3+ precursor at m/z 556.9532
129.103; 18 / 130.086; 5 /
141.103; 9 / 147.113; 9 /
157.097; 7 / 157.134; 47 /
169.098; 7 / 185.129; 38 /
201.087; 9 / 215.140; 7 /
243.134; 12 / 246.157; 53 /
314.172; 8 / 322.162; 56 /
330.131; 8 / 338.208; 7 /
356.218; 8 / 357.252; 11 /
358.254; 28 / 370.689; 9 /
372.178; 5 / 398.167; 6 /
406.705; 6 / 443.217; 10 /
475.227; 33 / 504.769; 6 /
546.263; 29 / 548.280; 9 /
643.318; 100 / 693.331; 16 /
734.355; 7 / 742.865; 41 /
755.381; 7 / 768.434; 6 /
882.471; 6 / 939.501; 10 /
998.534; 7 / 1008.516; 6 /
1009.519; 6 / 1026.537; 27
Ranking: {"ALVARQENGSPAGGDAR": "99%"}
Modified residues: none
Formula: C67H113N25O25
Theoretical neutral mass: 1667.8339 Da
Intensity explained: 73%
Peak annotations: 246.16 = y2, 475.23 = y5, 546.26 = y6, 643.32 = y7, 322.16 = y7++, 693.33 = y14++, 742.87 = y15++, 185.13 = b2, 768.43 = b7, 939.50 = b9, 1026.54 = b10, 734.36 = y15-NH3++, 1008.52 = b10-H2O, 504.77 = b10-H2O++, 157.13 = a2, 998.53 = a10, 141.10 = PA-CO internal, 169.10 = PA internal, 398.17 = PAGGD internal, 1009.52 = b10-H2O isotope

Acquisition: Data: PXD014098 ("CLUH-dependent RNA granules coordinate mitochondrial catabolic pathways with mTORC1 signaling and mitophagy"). The sample was taken from Mus musculus. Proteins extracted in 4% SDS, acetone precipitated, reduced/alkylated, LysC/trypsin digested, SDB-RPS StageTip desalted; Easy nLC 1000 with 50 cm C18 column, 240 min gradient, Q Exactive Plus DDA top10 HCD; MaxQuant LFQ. Recorded for this sample: material: primary hepatocytes; genotype: liver-specific Cluh knockout. Protein cleavage by trypsin. Fragmentation used: HCD.